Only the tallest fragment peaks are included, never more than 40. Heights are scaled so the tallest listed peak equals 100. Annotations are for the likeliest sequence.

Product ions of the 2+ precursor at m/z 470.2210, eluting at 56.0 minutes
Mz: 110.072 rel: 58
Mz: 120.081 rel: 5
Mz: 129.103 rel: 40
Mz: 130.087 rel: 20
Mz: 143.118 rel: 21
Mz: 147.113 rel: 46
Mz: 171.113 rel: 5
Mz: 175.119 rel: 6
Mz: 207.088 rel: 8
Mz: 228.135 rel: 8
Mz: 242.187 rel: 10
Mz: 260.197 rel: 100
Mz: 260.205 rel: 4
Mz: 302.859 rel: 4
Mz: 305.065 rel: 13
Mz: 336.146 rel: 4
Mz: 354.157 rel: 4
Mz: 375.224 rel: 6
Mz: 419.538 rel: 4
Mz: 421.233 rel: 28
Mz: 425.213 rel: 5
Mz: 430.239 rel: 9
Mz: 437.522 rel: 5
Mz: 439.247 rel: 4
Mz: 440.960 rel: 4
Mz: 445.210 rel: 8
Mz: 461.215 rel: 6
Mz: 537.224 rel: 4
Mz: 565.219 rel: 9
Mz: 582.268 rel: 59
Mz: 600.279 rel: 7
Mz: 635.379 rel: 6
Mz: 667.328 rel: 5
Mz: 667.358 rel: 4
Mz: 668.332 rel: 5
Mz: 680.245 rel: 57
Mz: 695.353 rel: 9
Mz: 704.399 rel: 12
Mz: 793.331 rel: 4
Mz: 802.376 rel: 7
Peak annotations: 147.113 [y1], 260.197 [y2], 375.224 [y3], 635.379 [y5], 802.376 [y6], 305.065 [b2], 565.219 [b4], 680.245 [b5], 793.331 [b6], 129.103 [y1-H2O], 130.087 [y1-NH3], 242.187 [y2-H2O], 704.399 [y6-H3PO4], 207.088 [b2-H3PO4], 354.157 [b3-H3PO4], 582.268 [b5-H3PO4], 695.353 [b6-H3PO4], 537.224 [a4], 421.233 [prec-H3PO4++], 461.215 [prec-H2O++], 110.072 [H immonium], 120.081 [F immonium]
Leading candidate: HS[Phospho]FIDLK
Est. probability: 70%
Other possibilities: HS[Phospho]FLDLK (prob. 30%)

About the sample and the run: The sample comes from Homo sapiens. The sample: material: brain tissue, entorhinal cortex; clinical group: Alzheimer's disease (Braak stage III-IV); extract: Fe(III)-IMAC phosphopeptide enrichment. The enzyme used for digestion was trypsin. Recorded with HCD fragmentation (instrument: Q Exactive HF).